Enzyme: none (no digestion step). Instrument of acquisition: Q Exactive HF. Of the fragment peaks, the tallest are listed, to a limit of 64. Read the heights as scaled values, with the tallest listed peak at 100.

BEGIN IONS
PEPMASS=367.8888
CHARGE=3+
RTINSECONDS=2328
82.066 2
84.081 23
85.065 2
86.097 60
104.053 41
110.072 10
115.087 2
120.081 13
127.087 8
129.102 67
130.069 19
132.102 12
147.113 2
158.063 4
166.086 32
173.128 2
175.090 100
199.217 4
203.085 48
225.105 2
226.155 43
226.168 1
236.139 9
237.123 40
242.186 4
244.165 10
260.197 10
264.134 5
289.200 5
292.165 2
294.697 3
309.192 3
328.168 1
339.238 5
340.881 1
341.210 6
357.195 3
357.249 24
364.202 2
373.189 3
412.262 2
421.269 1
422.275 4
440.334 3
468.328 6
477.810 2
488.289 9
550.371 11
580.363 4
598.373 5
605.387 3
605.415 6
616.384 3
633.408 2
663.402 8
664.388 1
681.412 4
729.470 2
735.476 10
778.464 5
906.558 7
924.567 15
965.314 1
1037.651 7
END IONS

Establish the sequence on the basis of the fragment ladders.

The precursor sits at m/z 367.8888 with charge 3+, so the neutral mass is 1100.645 Da.

We read the y series from the C-terminus, starting from water plus a proton (19.018):
y1 132.102: +113.084 = L/I
y2 260.197: +128.095 = K
y3 357.249: +97.052 = P
y4 488.289: +131.040 = M
y5 616.384: +128.095 = K
y6 729.470: +113.086 = L/I
Interval from the last y ion to the full peptide (MH+): 372.18 = an unassigned stretch

Reading, N- to C-terminus: [372.18]LKMPKL (unresolved stretches are given as masses). Leu and Ile weigh the same, so both are written L.

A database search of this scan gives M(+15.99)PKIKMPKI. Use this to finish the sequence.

372.18 = M(+15.99)PK (calculated 372.183)
Calculated mass 1100.645 Da; observed 1100.645 Da.

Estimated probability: 0.99
Assignments: 84.081 immonium K-NH3, 86.097 immonium L/I, 104.053 immonium M, 132.102 y1, 242.186 y2-H2O, 260.197 y2, 309.192 b3-CH4SO, 339.238 y3-H2O, 357.195 int KMP, 357.249 y3, 364.202 b6-H2O^2, 373.189 b3, 422.275 b4-CH4SO, 477.810 y8^2, 488.289 y4, 550.371 b5-CH4SO, 598.373 int PKIKM, 616.384 y5, 681.412 b6-CH4SO, 729.470 y6, 778.464 b7-CH4SO, 906.558 b8-CH4SO